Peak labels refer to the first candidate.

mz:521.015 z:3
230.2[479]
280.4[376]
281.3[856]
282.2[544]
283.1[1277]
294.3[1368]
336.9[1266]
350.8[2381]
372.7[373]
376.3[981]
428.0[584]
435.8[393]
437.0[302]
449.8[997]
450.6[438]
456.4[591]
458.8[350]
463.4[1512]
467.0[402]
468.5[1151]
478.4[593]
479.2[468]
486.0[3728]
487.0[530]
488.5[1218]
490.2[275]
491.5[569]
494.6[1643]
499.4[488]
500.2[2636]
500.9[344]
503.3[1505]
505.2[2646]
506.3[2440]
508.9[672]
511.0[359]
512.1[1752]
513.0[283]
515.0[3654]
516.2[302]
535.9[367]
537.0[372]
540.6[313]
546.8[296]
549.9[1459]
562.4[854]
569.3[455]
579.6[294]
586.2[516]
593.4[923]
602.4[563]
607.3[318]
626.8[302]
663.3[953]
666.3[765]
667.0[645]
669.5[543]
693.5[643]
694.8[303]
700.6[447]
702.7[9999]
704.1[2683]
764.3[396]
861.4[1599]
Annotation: y1 +K[+229.1629] 376.3 | y2 +S 463.4 | y3 +V 562.4 | y4 +T 663.3 | y6 +PT 861.4 | b1++ +[+229.1629]-K[+229.1629] 294.3 | b2 +L 700.6 | b2++ 350.8 | b4++ +PT 449.8 | b5++ +T 500.2 | b6++ +V 549.9 | b7++ +S 593.4 | p-H2O+++ 515.0
Leading candidate: [+229.1629]-K[+229.1629]LPTTVSK[+229.1629]
Confidence in the match: 99%
Chemical formula: C63[13C]12H132N13[15N]3O18 | Monoisotopic mass: 1560.0219 Da | Intensity explained: 29% | Bonds covered: 6 of 7 | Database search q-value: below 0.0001 | Taxon: Mus musculus | Precursor neutral mass: 1560.023 Da

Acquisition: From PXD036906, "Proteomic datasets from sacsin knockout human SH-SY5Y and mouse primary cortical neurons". Biological source: Mus musculus. Digested with trypsin. Fragmentation method: CID. Fragment masses are of low resolution, good to about 0.5 m/z.